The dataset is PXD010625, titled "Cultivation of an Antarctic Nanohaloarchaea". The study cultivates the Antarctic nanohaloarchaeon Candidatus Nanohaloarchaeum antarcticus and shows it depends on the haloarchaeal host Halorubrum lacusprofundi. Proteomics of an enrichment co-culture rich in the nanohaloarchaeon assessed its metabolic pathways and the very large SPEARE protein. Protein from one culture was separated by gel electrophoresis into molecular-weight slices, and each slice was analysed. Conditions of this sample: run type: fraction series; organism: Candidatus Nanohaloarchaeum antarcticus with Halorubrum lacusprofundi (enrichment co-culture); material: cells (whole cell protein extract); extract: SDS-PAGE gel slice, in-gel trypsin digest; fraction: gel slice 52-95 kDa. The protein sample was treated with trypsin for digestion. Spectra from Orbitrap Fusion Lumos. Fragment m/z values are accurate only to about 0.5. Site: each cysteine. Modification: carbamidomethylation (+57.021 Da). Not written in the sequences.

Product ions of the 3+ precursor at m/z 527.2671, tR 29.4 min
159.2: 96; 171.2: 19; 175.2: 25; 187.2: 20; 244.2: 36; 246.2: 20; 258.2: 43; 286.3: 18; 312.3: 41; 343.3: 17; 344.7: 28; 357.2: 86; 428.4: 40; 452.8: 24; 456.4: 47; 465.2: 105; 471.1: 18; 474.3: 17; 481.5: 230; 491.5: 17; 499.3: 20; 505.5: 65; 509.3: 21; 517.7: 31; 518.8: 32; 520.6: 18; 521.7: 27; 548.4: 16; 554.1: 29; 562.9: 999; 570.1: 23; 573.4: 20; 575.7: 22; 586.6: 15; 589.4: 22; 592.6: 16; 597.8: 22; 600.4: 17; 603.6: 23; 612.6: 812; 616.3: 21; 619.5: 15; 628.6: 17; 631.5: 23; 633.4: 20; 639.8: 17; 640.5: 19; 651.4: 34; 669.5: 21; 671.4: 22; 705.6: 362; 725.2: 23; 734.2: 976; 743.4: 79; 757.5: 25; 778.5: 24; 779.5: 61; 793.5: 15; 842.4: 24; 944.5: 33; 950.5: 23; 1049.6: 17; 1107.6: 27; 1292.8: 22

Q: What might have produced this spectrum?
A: LGWVYGSEERVER (confidence 0.99)

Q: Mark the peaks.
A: immonium W 159.2 | y1 175.2 | y5++ 344.7 | b3 357.2 | y7++ 452.8 | b4 456.4 | y8++ 481.5 | y9++ 562.9 | b10++ 589.4 | y10++ 612.6 | y5-NH3 671.4 | y11++ 705.6 | y12++ 734.2

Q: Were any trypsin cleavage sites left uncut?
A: 1, C-terminal to R10.